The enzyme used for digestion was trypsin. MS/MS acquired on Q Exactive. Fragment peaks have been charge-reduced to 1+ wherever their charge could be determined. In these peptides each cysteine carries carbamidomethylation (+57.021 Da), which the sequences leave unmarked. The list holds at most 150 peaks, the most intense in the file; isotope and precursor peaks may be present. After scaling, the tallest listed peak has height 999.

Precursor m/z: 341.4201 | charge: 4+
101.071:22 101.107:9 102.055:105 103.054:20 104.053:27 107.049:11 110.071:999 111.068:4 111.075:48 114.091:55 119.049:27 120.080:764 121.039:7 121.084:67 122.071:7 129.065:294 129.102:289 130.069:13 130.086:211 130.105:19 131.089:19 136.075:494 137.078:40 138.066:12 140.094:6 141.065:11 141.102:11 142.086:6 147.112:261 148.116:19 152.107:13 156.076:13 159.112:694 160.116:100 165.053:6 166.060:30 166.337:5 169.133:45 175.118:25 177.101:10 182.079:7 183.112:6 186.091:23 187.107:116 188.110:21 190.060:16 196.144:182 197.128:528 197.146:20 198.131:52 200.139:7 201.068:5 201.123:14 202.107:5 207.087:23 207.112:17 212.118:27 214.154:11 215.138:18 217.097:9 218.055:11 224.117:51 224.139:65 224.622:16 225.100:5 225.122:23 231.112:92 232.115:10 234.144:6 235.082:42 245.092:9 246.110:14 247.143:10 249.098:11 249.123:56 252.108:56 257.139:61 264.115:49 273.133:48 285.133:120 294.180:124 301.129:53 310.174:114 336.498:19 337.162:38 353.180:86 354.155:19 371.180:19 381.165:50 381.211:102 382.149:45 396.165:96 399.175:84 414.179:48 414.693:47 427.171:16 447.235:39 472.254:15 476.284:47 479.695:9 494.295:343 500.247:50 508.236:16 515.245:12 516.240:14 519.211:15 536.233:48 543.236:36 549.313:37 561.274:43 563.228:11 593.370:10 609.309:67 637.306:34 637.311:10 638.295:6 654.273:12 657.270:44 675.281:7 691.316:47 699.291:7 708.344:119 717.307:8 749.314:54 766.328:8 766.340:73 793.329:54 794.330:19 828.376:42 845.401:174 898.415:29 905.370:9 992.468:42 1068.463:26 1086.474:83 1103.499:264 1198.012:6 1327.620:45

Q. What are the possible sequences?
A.
* QIEFHFNHYK	99%

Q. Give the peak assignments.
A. 101.071: a1 | 101.107: imm. K | 102.055: imm. E | 110.071: imm. H | 111.075: imm. H 13C | 120.080: imm. F | 121.084: imm. F 13C | 129.102: y1-H2O | 130.086: y1-NH3 | 130.105: y1-H2O 13C | 131.089: y1-NH3 13C | 136.075: imm. Y | 137.078: imm. Y 13C | 147.112: y1 | 148.116: y1 13C | 214.154: a2 | 224.117: y3²⁺ | 224.139: b2-H2O | 224.622: y3²⁺ 13C | 252.108: int. NH | 257.139: int. FH-CO | 273.133: int. HY-CO | 285.133: int. FH | 301.129: int. HY | 310.174: y2 | 337.162: parent-NH3⁴⁺ | 353.180: b3-H2O | 399.175: int. HFN | 414.693: y6-NH3²⁺ | 447.235: y3 | 500.247: b4-H2O | 536.233: int. HFNH | 561.274: y4 | 637.306: b5-H2O | 638.295: b5-NH3 | 691.316: y5-NH3 | 708.344: y5 | 828.376: y6-NH3 | 845.401: y6 | 898.415: b7-H2O | 992.468: y7 | 1103.499: y8-H2O

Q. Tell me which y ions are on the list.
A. y1, y2, y3, y4, y5, y6 and y7.

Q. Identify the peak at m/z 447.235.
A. m/z 447.235 = y3; the last 3 residues (HYK), charge 1+.